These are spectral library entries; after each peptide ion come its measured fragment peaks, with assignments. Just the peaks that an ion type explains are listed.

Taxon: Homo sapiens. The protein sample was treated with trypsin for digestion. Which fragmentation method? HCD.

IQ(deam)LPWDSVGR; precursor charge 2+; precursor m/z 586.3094
159.091 4 immonium W
175.119 5 y1
183.148 5 int LP-CO
211.144 3 int LP
215.139 42 a2
225.123 1 b2-H2O
232.141 3 y2
243.134 100 b2
256.144 6 int PW-CO
284.140 7 int PW
302.135 4 int DSV
331.207 2 y3
351.664 2 y6-NH3(2+)
356.218 4 b3
399.166 5 int PWD
408.703 57 y7(2+)
418.241 21 y4
465.245 12 y8(2+)
486.199 1 int PWDS
533.267 18 y5
719.347 19 y6
798.385 1 y7-H2O
816.399 92 y7
929.482 20 y8
1040.514 1 y9-H2O
1058.526 5 y9
ID confidence: confident

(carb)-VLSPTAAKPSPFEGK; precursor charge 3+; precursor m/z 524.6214
115.087 67 a1
120.081 11 immonium F
129.102 25 y1-H2O
130.086 4 y1-NH3
143.082 100 b1
147.113 11 y1
157.097 4 int SP-CO
171.113 3 int PT-CO
173.092 3 int TA
173.129 4 int LS-CO
185.093 4 int SP
199.108 4 int PT
201.123 7 int LS
204.135 26 y2
226.153 4 int KP
256.165 25 b2
313.187 3 int KPS
341.182 5 int PTAA
343.199 3 b3
357.176 4 int SPTA
410.558 6 y12(3+)
516.278 6 y10(2+)
566.804 12 y11(2+)
577.302 11 y5
606.325 5 y12-H2O(2+)
615.330 66 y12(2+)
649.839 4 y13-H2O(2+)
658.846 67 y13(2+)
706.384 4 y14-H2O(2+)
706.889 4 y14-H2O(2+) 13C
715.388 34 y14(2+)
761.383 39 y7
889.475 4 y8
960.508 6 y9
1132.605 4 y11
ID confidence: confident